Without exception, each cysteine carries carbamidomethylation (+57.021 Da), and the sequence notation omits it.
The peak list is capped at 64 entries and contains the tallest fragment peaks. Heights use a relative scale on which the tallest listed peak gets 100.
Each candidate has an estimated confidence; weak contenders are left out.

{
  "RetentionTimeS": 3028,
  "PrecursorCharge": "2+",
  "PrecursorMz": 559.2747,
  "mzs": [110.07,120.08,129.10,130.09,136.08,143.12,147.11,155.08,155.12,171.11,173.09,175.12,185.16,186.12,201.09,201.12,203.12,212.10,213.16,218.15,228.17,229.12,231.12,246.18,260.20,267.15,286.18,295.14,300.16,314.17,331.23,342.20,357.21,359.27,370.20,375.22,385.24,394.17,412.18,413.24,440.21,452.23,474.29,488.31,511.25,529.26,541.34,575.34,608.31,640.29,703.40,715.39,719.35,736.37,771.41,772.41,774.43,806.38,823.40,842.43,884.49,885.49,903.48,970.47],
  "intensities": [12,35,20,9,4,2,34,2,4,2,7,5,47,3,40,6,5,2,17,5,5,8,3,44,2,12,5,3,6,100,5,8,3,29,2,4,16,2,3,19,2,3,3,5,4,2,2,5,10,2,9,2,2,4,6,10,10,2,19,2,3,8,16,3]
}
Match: FFSQGVYNR [strong, 90%]
Molecular formula: C52H72N14O14
Monoisotopic mass: 1116.5352 Da
Error: -0.4 ppm
Intensity explained: 15%
Cleavages seen: 6 of 8
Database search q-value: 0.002
Termini: one end was not made by the enzyme
Order not fixed by the main ion series: G5-V6, Y7-N8
What each peak is:
- 175.12: y1
- 452.23: y3
- 608.31: y5
- 736.37: y6
- 823.40: y7
- 970.47: y8
- 295.14: b2
- 719.35: y6-17
- 806.38: y7-17
- 267.15: a2
- 120.08: imm F
- 136.08: imm Y

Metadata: Digestion of the proteins employed trypsin. Spectra were acquired by HCD fragmentation; the instrument was Orbitrap Exploris 480.